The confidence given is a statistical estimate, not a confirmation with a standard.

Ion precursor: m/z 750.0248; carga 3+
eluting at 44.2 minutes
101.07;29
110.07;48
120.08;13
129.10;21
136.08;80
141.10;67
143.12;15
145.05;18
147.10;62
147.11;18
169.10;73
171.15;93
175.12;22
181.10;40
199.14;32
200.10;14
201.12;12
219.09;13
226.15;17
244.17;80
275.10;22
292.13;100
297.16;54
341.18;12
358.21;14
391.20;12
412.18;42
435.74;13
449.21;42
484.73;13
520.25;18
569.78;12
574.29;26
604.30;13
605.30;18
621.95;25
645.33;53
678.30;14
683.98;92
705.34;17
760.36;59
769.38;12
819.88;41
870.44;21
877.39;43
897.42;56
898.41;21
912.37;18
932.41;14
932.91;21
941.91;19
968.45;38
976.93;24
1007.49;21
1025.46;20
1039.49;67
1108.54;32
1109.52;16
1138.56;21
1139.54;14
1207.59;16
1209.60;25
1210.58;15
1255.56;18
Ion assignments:
175.12: y1
574.29: y6
645.33: y7
760.36: y8
897.42: y9
449.21: y9++
484.73: y10++
1039.49: y11
520.25: y11++
1138.56: y12
569.78: y12++
1209.60: y13
605.30: y13++
705.34: y15++
819.88: y18++
877.39: y19++
976.93: y21++
1025.46: y22++
683.98: y22+++
199.14: b2
932.41: y20-H2O++
932.91: y20-NH3++
171.15: a2
141.10: internal PA-CO
169.10: internal PA
200.10: internal AQ
297.16: internal PAQ
412.18: internal PAQD
101.07: Q immonium
110.07: H immonium
Best match: VVPAQDGGDEAAVAAHDAGSSPAR
Certainty: almost certain, 99%
Chemical formula: C92H146N30O36; Matched intensity: 57%; Bonds covered: 14 of 23; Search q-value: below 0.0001; Source protein: PF6 protein (CHLRE_10g434400v5, Q9ATK5); Protein positions: 2191-2214; Protein's organism: Chlamydomonas reinhardtii
Probably mixed in: YQVTHTYTFNPK, 2+, precursor 749.87. Ions: y1 147.11, y2 244.17, b2 292.13, y3 358.21, b3 391.20, y6 769.38, y7 870.44, y8 1007.49, y9 1108.54

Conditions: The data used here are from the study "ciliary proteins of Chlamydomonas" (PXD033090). Sample organism: Chlamydomonas reinhardtii. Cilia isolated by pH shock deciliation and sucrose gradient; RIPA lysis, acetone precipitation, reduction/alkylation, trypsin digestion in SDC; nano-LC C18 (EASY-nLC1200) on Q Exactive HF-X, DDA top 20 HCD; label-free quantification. Sample conditions: strain: 21gr (CC-1690, mt+); genotype: wild type; material: cilia. The enzyme used for digestion was trypsin. Method used for fragmentation: HCD.